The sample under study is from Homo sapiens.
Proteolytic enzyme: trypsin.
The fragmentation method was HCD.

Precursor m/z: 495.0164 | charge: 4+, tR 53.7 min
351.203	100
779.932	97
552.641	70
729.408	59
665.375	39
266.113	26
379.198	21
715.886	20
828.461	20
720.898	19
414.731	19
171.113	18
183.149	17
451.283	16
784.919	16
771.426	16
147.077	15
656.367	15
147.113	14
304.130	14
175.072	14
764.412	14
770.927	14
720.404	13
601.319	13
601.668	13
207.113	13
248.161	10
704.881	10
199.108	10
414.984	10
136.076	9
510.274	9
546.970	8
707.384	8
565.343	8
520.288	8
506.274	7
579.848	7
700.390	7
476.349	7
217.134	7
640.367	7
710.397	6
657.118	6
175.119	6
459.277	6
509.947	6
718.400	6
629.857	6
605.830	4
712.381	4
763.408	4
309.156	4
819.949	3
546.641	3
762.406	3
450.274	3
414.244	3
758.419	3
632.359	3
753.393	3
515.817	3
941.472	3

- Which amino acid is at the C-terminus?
  Lysine [K].

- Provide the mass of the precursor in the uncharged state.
  Taking the proton mass 1.00728 off the m/z and then multiplying by 4 gives 1976.036 Da.

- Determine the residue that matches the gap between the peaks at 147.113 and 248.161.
  A gap of 101.048 fits threonine (T), residue mass 101.048.

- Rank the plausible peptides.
  SSFPTQAELDRLRVETK, 99%

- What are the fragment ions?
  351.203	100 none
779.932	97 y13++
552.641	70 y14+++
729.408	59 y12++
665.375	39 y11++
266.113	26 none
379.198	21 none
715.886	20 none
828.461	20 y14++
720.898	19 y12-NH3++
414.731	19 y14++++
171.113	18 int. PT-CO
183.149	17 none
451.283	16 y7++
784.919	16 none
771.426	16 y13-NH3++
147.077	15 a2
656.367	15 none
147.113	14 y1
304.130	14 b3-H2O
175.072	14 b2
764.412	14 none
770.927	14 y13-H2O++
720.404	13 y12-H2O++
601.319	13 none
601.668	13 y15+++
207.113	13 none
248.161	10 y2
704.881	10 none
199.108	10 int. PT
414.984	10 y14++++ iso1
136.076	9 none
510.274	9 none
546.970	8 none
707.384	8 none
565.343	8 y9++
520.288	8 y13+++
506.274	7 none
579.848	7 none
700.390	7 none
476.349	7 none
217.134	7 none
640.367	7 none
710.397	6 none
657.118	6 none
175.119	6 none
459.277	6 none
509.947	6 none
718.400	6 none
629.857	6 y10++
605.830	4 none
712.381	4 none
763.408	4 none
309.156	4 none
819.949	3 y14-NH3++
546.641	3 none
762.406	3 none
450.274	3 none
414.244	3 none
758.419	3 none
632.359	3 none
753.393	3 none
515.817	3 none
941.472	3 none